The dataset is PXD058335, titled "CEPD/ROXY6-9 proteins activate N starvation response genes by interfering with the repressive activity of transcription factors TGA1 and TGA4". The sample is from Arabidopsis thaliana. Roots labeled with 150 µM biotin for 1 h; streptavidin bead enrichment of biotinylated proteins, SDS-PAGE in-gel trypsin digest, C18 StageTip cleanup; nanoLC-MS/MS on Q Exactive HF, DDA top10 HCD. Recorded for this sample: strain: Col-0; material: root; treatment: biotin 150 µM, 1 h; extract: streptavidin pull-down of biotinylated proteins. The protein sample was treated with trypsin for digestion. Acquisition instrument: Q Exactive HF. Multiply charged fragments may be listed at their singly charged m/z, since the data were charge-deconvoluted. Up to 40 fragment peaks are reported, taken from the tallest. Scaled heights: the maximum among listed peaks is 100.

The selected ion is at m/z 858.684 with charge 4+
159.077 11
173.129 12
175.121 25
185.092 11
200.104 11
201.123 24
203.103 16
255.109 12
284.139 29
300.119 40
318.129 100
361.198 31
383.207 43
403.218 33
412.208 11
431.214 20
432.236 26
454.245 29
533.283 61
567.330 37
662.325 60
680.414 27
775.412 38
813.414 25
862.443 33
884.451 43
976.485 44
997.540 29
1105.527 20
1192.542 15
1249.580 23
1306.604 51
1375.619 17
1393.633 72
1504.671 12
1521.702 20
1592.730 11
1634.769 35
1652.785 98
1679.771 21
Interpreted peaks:
* 175.121 = y1
* 361.198 = y2
* 432.236 = y3
* 533.283 = y4
* 662.325 = y5
* 775.412 = y6
* 862.443 = y7
* 976.485 = y8
* 1105.527 = y9
* 1249.580 = y11
* 1306.604 = y12
* 1393.633 = y13
* 1521.702 = y14
* 1592.730 = y15
* 1679.771 = y16
* 203.103 = b2
* 318.129 = b3
* 431.214 = b4
* 813.414 = b7
* 884.451 = b8
* 997.540 = b9
* 1375.619 = y13-H2O
* 1504.671 = y14-NH3
* 185.092 = b2-H2O
* 300.119 = b3-H2O
* 403.218 = a4
* 159.077 = AS internal
* 173.129 = SI-CO internal
* 200.104 = AQ internal
* 201.123 = SI internal
* 284.139 = PW internal
* 383.207 = PWV internal
* 454.245 = PWVA internal
* 567.330 = PWVAL internal
* 680.414 = PWVALI internal
Sequence: TTDIPWVALIGQSVSIASAQSGGSENSLETAWR, probability 0.99
Formula: C149H235N41O52
Bonds covered: 21 of 32
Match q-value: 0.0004
Precursor neutral mass: 3430.707 Da